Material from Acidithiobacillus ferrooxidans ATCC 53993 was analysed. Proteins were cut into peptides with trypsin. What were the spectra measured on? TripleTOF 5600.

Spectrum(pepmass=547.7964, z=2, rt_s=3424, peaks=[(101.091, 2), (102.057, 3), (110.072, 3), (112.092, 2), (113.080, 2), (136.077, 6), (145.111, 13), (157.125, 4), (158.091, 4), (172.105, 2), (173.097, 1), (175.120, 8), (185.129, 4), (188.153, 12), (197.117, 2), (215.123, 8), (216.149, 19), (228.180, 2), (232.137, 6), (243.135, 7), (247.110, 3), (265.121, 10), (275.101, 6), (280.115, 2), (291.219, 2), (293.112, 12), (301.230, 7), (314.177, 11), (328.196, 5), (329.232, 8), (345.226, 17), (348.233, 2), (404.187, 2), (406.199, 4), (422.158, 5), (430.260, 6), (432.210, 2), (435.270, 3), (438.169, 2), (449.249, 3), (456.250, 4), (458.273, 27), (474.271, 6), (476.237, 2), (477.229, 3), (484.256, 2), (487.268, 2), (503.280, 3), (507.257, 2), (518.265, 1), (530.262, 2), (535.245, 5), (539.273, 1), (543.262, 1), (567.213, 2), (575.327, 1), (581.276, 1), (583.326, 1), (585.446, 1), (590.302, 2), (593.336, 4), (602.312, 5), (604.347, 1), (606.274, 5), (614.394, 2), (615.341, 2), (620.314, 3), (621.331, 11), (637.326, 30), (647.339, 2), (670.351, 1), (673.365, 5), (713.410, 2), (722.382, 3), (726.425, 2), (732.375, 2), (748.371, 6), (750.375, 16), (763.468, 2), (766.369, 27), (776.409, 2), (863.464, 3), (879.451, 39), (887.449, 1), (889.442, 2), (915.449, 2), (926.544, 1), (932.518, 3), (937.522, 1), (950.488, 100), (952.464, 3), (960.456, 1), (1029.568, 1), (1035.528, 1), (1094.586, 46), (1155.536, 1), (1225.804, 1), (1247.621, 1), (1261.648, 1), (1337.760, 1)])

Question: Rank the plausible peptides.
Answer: [+144.1021]-AIEYEIGR (prob. 0.99)

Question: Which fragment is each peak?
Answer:
| m/z | ion |
|---|---|
| 175.12 | y1 |
| 232.14 | y2 |
| 345.23 | y3 |
| 474.27 | y4 |
| 637.33 | y5 |
| 766.37 | y6 |
| 879.45 | y7 |
| 216.15 | b1 |
| 329.23 | b2 |
| 458.27 | b3 |
| 621.33 | b4 |
| 750.38 | b5 |
| 863.46 | b6 |
| 158.09 | y1-NH3 |
| 328.20 | y3-NH3 |
| 456.25 | y4-H2O |
| 620.31 | y5-NH3 |
| 748.37 | y6-H2O |
| 732.38 | b5-H2O |
| 188.15 | a1 |
| 301.23 | a2 |
| 722.38 | a5 |
| 243.14 | internal-IE |
| 265.12 | internal-EY-CO |
| 275.10 | internal-EY-H2O |
| 293.11 | internal-EY |
| 406.20 | internal-IEY |
| 422.16 | internal-EYE |
| 102.06 | imm. E |
| 136.08 | imm. Y |
| 145.11 | whole tag |